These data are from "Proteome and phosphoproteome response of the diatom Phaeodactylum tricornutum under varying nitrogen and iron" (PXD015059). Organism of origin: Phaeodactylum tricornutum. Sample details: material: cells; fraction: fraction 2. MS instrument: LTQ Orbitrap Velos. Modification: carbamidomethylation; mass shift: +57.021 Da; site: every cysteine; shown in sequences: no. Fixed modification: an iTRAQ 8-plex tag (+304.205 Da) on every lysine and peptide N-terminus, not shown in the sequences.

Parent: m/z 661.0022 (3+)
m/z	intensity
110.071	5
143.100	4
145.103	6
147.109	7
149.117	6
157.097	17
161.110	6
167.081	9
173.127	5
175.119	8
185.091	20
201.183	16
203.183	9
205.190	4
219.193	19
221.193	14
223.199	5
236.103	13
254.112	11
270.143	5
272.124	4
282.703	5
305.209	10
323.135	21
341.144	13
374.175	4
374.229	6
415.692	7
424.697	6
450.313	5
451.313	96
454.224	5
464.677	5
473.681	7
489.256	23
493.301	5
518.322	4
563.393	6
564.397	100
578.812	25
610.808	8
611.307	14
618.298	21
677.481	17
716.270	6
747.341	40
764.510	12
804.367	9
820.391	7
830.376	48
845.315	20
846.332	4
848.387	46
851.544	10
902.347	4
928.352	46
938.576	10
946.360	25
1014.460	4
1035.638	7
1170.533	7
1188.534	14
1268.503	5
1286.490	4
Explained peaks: 451.313 y1 +K | 564.397 y2 +L | 282.703 y2 2+ | 677.481 y3 +L | 764.510 y4 +S | 851.544 y5 +S | 938.576 y6 +S | 1035.638 y7 +P | 518.322 y7 2+ | 716.270 b3 +S[Phospho]DE | 845.315 b4 +E | 946.360 b5 +T | 489.256 b2-H3PO4 | 618.298 b3-H3PO4 | 747.341 b4-H3PO4 | 848.387 b5-H3PO4 | 928.352 b5-H2O | 1286.490 b9-H2O | 157.097 int PS-CO | 167.081 int PS-H2O | 185.091 int PS | 254.112 int PSS-H2O | 272.124 int PSS | 305.209 whole tag | 846.332 b4 13C
Best hit: S[Phospho]DEETPSSSLLK (very strong)
Error: -3.3 ppm
Backbone bonds with an ion: 9 of 11
Stretches of unproven order: S1-E3